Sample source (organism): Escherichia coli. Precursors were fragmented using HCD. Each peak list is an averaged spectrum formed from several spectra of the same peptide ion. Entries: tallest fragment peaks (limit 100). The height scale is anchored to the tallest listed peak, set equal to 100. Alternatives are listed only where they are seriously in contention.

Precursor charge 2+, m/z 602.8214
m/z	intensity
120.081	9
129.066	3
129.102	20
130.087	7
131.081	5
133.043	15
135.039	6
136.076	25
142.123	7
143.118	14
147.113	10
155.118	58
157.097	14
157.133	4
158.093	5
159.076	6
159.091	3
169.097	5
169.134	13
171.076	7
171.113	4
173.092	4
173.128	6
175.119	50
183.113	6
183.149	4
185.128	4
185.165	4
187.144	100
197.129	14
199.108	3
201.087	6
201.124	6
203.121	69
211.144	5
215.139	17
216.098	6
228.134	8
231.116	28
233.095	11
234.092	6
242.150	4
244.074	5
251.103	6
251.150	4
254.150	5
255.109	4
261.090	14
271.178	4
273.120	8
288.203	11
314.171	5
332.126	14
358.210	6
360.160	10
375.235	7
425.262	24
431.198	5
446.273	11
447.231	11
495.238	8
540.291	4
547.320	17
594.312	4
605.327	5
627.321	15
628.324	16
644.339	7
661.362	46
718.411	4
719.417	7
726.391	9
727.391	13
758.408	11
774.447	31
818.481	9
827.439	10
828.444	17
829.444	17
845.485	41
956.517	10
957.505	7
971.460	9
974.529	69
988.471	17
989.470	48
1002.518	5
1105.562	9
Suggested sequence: VMEALNTASLR
Confidence in the match: very high, 99%
Modified residues: none | Intensity explained: 38% | Residues the ladder does not order: none
Fragment matches:
ion	m/z
y1-NH3	158.093
y1	175.119
a2	203.121
b2	231.116
y2-NH3	271.178
y2	288.203
internal EAL	314.171
internal MEA	332.126
y3-NH3	358.210
b3	360.160
y3	375.235
b4	431.198
y4	446.273
y5	547.320
precursor-NH3^2	594.312
y6-NH3	644.339
y6	661.362
y7	774.447
y8	845.485
y9-H2O	956.517
y9-NH3	957.505
y9	974.529
y10	1105.562